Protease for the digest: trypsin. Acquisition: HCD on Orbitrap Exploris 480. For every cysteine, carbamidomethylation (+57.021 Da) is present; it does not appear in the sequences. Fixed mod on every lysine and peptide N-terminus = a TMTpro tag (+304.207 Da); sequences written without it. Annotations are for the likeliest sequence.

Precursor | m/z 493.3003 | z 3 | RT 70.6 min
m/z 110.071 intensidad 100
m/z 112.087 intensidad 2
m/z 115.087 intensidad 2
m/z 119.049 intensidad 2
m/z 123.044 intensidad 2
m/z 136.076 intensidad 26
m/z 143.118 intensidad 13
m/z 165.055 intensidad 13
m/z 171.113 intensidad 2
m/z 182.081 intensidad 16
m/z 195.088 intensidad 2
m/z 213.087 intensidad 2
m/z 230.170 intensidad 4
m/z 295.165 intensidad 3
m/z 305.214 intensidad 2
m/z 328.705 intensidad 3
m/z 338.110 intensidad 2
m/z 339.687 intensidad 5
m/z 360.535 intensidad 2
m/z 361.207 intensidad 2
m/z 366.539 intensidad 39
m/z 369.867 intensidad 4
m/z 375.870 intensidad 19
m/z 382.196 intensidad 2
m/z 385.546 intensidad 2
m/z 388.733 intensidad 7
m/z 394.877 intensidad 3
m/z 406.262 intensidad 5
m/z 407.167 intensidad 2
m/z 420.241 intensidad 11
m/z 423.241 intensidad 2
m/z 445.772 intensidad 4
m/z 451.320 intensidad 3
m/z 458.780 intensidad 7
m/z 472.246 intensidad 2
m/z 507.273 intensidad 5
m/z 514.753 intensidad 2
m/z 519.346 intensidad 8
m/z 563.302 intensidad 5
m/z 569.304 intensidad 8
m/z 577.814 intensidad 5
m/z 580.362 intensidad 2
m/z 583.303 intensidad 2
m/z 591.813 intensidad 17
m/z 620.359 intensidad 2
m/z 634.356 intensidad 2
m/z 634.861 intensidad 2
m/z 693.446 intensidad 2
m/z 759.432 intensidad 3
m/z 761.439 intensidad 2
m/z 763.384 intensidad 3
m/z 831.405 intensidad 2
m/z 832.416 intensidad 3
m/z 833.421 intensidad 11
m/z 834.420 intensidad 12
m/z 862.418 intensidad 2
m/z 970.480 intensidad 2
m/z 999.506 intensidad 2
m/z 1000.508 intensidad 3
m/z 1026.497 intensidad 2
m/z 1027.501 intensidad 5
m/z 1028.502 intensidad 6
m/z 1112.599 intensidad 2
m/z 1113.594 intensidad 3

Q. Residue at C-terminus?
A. K, lysine.

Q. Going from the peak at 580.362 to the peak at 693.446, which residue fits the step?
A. The spacing comes out at 113.084. That corresponds to leucine or isoleucine (L/I), residue mass 113.084.

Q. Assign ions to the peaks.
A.
451.320,y1 +K
580.362,y2 +E
693.446,y3 +L
406.262,b1 +T
519.346,b2 +I
328.705,b3^2 +H
110.071,immonium H
305.214,tag ion

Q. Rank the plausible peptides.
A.
1) TIHELEK (95%)

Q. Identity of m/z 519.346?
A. The ion b2 accounts for m/z 519.346: the first 2 residues (TI), charge 1+.

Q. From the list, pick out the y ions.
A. y1, y2 and y3.

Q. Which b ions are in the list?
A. b1, b2 and b3.